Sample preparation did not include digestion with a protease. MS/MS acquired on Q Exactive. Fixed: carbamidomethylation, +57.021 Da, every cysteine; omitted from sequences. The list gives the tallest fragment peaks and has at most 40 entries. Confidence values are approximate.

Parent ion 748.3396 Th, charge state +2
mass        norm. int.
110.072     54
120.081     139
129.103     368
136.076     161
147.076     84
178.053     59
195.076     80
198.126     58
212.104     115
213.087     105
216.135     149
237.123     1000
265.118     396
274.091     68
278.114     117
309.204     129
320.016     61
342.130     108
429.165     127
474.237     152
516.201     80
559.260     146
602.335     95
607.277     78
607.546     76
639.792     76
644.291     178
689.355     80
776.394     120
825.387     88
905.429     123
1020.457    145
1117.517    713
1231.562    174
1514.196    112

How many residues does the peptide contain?
13 residues.

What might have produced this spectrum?
TYNPDESSKPNMI
How sure: very strong, 99%

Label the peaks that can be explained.
136.076 (immonium Y) | 212.104 (int. NP) | 213.087 (int. PD) | 216.135 (int. SK) | 237.123 (a2) | 265.118 (b2) | 278.114 (int. YN) | 342.130 (int. PDE) | 474.237 (y4) | 559.260 (y10(2+)) | 602.335 (y5) | 607.277 (y11-H2O(2+)) | 644.291 (int. PDESSK) | 689.355 (y6) | 776.394 (y7) | 905.429 (y8) | 1020.457 (y9) | 1117.517 (y10) | 1231.562 (y11)

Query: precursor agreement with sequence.
The theoretical m/z is 748.3403, which gives an error of -0.9 ppm.